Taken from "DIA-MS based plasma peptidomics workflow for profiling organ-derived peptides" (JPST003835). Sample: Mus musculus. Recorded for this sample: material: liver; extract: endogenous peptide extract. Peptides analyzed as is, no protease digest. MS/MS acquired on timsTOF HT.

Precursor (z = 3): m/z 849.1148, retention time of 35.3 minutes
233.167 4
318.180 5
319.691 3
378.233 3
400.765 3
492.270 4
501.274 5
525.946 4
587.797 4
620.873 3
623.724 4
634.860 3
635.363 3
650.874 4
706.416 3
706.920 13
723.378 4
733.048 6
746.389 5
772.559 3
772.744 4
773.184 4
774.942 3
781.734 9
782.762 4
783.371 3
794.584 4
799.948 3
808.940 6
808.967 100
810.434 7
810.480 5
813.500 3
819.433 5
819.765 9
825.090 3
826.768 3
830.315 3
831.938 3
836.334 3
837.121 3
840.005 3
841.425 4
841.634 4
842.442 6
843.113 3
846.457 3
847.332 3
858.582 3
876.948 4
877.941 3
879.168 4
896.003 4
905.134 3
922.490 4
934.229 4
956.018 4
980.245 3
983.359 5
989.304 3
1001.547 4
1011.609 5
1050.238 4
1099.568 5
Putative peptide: VTLASHHPADFTPAVHASLDKFLA
Confidence: tentative, 45%
Lower-ranked matches: VTLASHHPADFTPAVHASLDKFIA, tentative, 45%
Leucine and isoleucine cannot be told apart here.
Assigned peaks (best match): y6 (706.416), y9 (1001.547), y9++ (501.274), y12++ (634.860), b7 (746.389), b16++ (841.425), b17++ (876.948), y8-H2O (846.457), y9-H2O++ (492.270), parent-H2O+++ (843.113), y12++ M+1 (635.363)